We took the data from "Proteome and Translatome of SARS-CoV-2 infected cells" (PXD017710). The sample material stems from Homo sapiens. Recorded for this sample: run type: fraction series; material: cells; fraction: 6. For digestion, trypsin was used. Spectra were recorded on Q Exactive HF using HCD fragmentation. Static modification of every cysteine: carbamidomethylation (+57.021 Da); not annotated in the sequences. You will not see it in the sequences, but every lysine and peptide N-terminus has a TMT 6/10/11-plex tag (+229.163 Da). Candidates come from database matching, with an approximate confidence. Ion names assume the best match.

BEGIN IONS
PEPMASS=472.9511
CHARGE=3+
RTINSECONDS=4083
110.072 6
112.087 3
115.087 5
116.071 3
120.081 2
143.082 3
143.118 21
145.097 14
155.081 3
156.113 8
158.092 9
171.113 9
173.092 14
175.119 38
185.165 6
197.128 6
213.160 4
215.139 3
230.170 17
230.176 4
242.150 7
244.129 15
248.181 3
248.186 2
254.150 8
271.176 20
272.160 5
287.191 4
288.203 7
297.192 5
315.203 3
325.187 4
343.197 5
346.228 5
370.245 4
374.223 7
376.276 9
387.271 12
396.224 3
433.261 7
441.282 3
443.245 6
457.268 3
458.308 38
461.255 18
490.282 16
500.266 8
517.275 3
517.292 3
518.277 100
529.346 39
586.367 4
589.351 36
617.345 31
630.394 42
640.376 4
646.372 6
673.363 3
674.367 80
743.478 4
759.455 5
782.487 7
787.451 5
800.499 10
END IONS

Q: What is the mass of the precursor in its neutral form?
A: 1415.831 Da, calculated as (m/z − 1.00728) × 3.

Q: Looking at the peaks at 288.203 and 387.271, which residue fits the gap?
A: The separation is 99.068, consistent with valine (V) at residue mass 99.068.

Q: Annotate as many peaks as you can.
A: y1 +R (175.12); y2 +L (288.20); y3 +V (387.27); y4 +A (458.31); y5 +A (529.35); y6 +T (630.39); y7 +L (743.48); y8 +G (800.50); b1 +G (287.19); b2 +S (374.22); b3 +S (461.26); b4 +G (518.28); b5 +V (617.35); b6 +G (674.37); b7 +L (787.45); y1-17 (158.09); y2-17 (271.18); y3-17 (370.25); y4-17 (441.28); y8-18 (782.49); b3-18 (443.25); b4-18 (500.27); a2 (346.23); a3 (433.26); a4 (490.28); a5 (589.35); a6 (646.37); a7 (759.46); internal-AA-28 (115.09); internal-AA (143.08); internal-GL-28 (143.12); internal-TA-28 (145.10); internal-TA-18 (155.08); internal-GL (171.11); internal-TA (173.09); internal-VL-28 (185.17); internal-LT-18 (197.13); internal-VL (213.16); internal-LT (215.14); internal-AAV (242.15); internal-SGV (244.13); internal-GLT-18 (254.15); internal-GLT (272.16); internal-GLTA (343.20); Imm-R-17 (112.09); whole tag (230.17)

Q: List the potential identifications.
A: GSSGVGLTAAVLR
Assignment confidence: 99%

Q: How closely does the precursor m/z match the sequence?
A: Error in ppm: +1.1 (calculated m/z 472.9506).

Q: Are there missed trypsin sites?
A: Zero.

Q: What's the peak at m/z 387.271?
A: The peak at m/z 387.271 belongs to y3, i.e. the last 3 residues (VLR), charge 1+.